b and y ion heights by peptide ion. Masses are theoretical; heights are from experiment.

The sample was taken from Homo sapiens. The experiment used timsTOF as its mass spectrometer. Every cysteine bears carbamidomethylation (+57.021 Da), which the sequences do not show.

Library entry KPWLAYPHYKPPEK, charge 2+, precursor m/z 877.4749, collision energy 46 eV
1. 373.208	76 "y3"
2. 412.234	97 "b3"
3. 470.261	93 "y4"
4. 525.318	68 "b4"
5. 596.355	58 "b5"
6. 598.356	50 "y5"
7. 759.419	100 "b6"
8. 761.419	40 "y6"
9. 993.531	89 "b8"
10. 995.531	97 "y8"
11. 1158.594	38 "y9"
12. 1229.631	55 "y10"

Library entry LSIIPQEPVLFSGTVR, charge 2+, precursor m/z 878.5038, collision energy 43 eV
1. 314.207	100 "b3"
2. 427.292	88 "b4"
3. 519.289	9 "y5"
4. 524.344	34 "b5"
5. 666.357	66 "y6"
6. 779.441	54 "y7"
7. 781.445	90 "b7"
8. 878.498	63 "b8"
9. 878.509	79 "y8"
10. 975.562	82 "y9"
11. 977.567	56 "b9"
12. 1104.605	61 "y10"
13. 1232.663	43 "y11"
14. 1324.751	20 "b12"
15. 1329.716	58 "y12"
16. 1442.800	59 "y13"

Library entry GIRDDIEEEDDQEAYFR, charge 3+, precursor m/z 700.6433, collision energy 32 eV
1. 322.187	44 "y2"
2. 327.214	29 "b3"
3. 442.241	51 "b4"
4. 464.722	40 "b8²⁺"
5. 485.251	36 "y3"
6. 522.225	34 "y8²⁺"
7. 556.288	84 "y4"
8. 557.268	23 "b5"
9. 586.746	45 "y9²⁺"
10. 586.757	33 "b10²⁺"
11. 644.270	25 "b11²⁺"
12. 651.268	20 "y10²⁺"
13. 670.352	44 "b6"
14. 685.330	100 "y5"
15. 708.300	21 "b12²⁺"
16. 772.821	37 "b13²⁺"
17. 799.394	76 "b7"
18. 808.340	21 "b14²⁺"
19. 813.389	25 "y6"
20. 889.871	21 "b15²⁺"
21. 928.416	51 "y7"
22. 928.437	35 "b8"
23. 1043.443	36 "y8"
24. 1057.480	15 "b9"
25. 1172.485	10 "y9"
26. 1172.507	21 "b10"
27. 1301.528	8 "y10"
28. 1415.592	22 "b12"

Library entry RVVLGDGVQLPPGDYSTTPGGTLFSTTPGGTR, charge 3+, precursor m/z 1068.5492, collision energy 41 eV
1. 355.245	65 "b3"
2. 390.210	73 "y4"
3. 462.767	68 "b9²⁺"
4. 487.262	26 "y5"
5. 525.351	44 "b5"
6. 567.835	70 "b11²⁺"
7. 588.310	32 "y6"
8. 597.809	45 "y12²⁺"
9. 640.378	20 "b6"
10. 674.846	73 "y14²⁺"
11. 689.358	57 "y7"
12. 702.386	60 "b14²⁺"
13. 775.894	67 "y16²⁺"
14. 776.390	36 "y8"
15. 796.468	59 "b8"
16. 819.410	63 "y17²⁺"
17. 923.458	17 "y9"
18. 924.526	63 "b9"
19. 928.481	83 "b18²⁺"
20. 1036.542	75 "y10"
21. 1037.610	35 "b10"
22. 1084.019	25 "y22²⁺"
23. 1137.590	44 "y11"
24. 1140.561	40 "y23²⁺"
25. 1141.095	63 "b23²⁺"
26. 1194.611	56 "y12"
27. 1251.633	100 "y13"
28. 1348.686	33 "y14"
29. 1425.201	43 "y29²⁺"
30. 1449.733	26 "y15"

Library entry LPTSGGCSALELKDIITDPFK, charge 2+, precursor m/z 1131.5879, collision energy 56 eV
1. 294.181	50 "y2"
2. 391.234	83 "y3"
3. 456.245	48 "b5"
4. 506.261	65 "y4"
5. 513.267	57 "b6"
6. 607.309	100 "y5"
7. 720.393	71 "y6"
8. 831.367	26 "b9"
9. 833.477	74 "y7"
10. 944.451	30 "b10"
11. 948.504	30 "y8"
12. 1073.493	51 "b11"
13. 1189.683	73 "y10"
14. 1318.725	27 "y11"

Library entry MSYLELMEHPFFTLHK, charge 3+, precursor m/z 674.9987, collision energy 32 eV
1. 495.227	85 "b4"
2. 498.303	50 "y4"
3. 624.270	30 "b5"
4. 700.363	100 "y11²⁺"
5. 764.884	69 "y12²⁺"
6. 821.427	71 "y13²⁺"
7. 889.493	31 "y7"
8. 902.958	85 "y14²⁺"
9. 946.474	64 "y15²⁺"
10. 1026.552	51 "y8"
11. 1134.496	28 "b9"

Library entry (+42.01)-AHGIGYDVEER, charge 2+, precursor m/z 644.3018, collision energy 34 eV
1. 304.162	25 "y2"
2. 532.273	100 "y4"
3. 641.304	20 "b6"
4. 647.299	72 "y5"
5. 756.331	8 "b7"
6. 810.363	23 "y6"
7. 867.384	14 "y7"
8. 984.442	9 "b9"
9. 1113.485	20 "b10"

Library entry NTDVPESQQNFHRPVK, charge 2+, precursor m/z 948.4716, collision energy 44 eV
1. 331.125	62 "b3"
2. 343.234	18 "y3"
3. 499.335	100 "y4"
4. 999.438	32 "b9"
5. 1153.623	16 "y9"

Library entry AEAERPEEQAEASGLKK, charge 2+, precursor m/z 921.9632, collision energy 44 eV
1. 275.208	74 "y2"
2. 532.345	60 "y5"
3. 557.268	76 "b5"
4. 783.363	14 "b7"
5. 912.406	61 "b8"
6. 1060.563	100 "y10"
7. 1240.544	77 "b11"
8. 1286.659	76 "y12"
9. 1455.635	50 "b14"

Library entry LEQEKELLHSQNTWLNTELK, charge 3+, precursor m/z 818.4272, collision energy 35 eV
1. 492.274	47 "b8²⁺"
2. 604.320	42 "b10²⁺"
3. 667.341	40 "y11²⁺"
4. 668.349	47 "b11²⁺"
5. 725.370	41 "b12²⁺"
6. 757.373	56 "b6"
7. 775.894	100 "b13²⁺"
8. 870.457	54 "b7"
9. 903.493	25 "y7"
10. 983.541	23 "b8"
11. 1042.045	51 "y17²⁺"
12. 1097.542	34 "b18²⁺"

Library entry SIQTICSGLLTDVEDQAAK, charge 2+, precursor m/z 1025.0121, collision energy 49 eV
1. 289.187	78 "y3"
2. 329.182	70 "b3"
3. 417.246	52 "y4"
4. 430.230	100 "b4"
5. 532.273	85 "y5"
6. 661.315	38 "y6"
7. 703.344	20 "b6"
8. 760.384	28 "y7"
9. 847.398	29 "b8"
10. 875.411	53 "y8"
11. 960.482	61 "b9"
12. 976.458	37 "y9"
13. 1073.566	27 "b10"
14. 1089.542	21 "y10"
15. 1259.648	32 "y12"